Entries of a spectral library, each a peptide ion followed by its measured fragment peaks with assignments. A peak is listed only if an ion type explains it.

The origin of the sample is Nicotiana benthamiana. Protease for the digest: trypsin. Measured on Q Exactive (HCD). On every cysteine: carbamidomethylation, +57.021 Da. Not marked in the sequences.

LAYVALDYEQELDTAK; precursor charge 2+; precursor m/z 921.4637
157.1333 14 a2
185.1281 34 b2
235.1080 12 internal-AY
235.1435 36 internal-YV-CO
263.1384 21 internal-YV
319.1973 15 y3
334.1752 32 internal-AYV
348.1908 81 b3
405.2125 23 internal-AYVA
434.2230 21 y4
447.2604 19 b4
490.3029 10 a5
518.2969 22 b5
547.3082 19 y5
676.3525 17 y6
787.3858 10 y7-NH3
804.4119 17 y7
933.4522 28 y8
1096.5109 47 y9
1211.5396 88 y10
1324.6239 71 y11
1395.6609 100 y12
1494.7297 26 y13
Confidence: secure